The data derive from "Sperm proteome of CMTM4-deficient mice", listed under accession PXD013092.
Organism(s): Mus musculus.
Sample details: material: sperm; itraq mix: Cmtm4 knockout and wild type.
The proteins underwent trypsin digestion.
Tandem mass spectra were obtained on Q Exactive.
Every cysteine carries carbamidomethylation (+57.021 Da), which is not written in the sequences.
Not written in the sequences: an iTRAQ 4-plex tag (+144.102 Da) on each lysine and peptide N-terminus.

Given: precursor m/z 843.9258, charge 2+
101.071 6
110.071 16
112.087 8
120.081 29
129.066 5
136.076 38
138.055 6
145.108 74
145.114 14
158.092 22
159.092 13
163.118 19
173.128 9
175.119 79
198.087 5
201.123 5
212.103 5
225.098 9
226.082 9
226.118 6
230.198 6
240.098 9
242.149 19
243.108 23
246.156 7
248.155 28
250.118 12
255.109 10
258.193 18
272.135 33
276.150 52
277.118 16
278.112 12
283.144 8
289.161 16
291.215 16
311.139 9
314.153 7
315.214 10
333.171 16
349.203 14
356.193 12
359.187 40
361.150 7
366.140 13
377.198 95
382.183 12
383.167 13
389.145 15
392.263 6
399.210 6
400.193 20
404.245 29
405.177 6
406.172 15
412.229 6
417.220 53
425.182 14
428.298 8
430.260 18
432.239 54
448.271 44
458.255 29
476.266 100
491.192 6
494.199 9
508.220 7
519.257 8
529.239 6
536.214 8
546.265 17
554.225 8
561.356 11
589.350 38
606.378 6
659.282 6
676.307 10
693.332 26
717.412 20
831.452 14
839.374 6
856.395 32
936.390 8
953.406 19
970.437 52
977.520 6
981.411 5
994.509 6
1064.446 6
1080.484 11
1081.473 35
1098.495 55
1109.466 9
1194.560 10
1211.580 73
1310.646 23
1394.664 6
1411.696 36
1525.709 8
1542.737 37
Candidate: MTVLQNYFEQNR 99%
Modifications: only the fixed ones; Formula: C71[13C]3H115N20[15N]O22S; Calculated mass: 1685.8317 Da; Intensity explained: 74%; Backbone bonds with an ion: 11 of 11; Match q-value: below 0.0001; Neutral mass: 1685.837 Da
Fragment assignments: y(1) 175.119; y(2) 289.161; y(3) 417.220; y(4) 546.265; y(5) 693.332; y(6) 856.395; y(7) 970.437; y(8) 1098.495; y(9) 1211.580; y(10) 1310.646; y(11) 1411.696; b(1) 276.150; b(2) 377.198; b(3) 476.266; b(4) 589.350; b(5) 717.412; b(6) 831.452; b(7) 994.509; y(1)-NH3 158.092; y(2)-NH3 272.135; y(3)-H2O 399.210; y(3)-NH3 400.193; y(4)-NH3 529.239; y(5)-NH3 676.307; y(6)-NH3 839.374; y(7)-NH3 953.406; y(8)-H2O 1080.484; y(8)-NH3 1081.473; y(9)-NH3 1194.560; y(11)-NH3 1394.664; b(2)-H2O 359.187; b(3)-H2O 458.255; a(1) 248.155; a(2) 349.203; a(3) 448.271; a(4) 561.356; int(TV-CO) 173.128; int(TV) 201.123; int(LQ) 242.149; int(QN) 243.108; int(NY-CO) 250.118; int(FE) 277.118; int(NY) 278.112; int(YF-CO) 283.144; int(YF) 311.139; int(LQN) 356.193; int(FEQ) 405.177; int(QNY) 406.172; int(NYF) 425.182; int(LQNY) 519.257; int(NYFE) 554.225; imm(Q) 101.071; imm(R-NH3) 112.087; imm(F) 120.081; imm(Y) 136.076; cleaved tag 145.108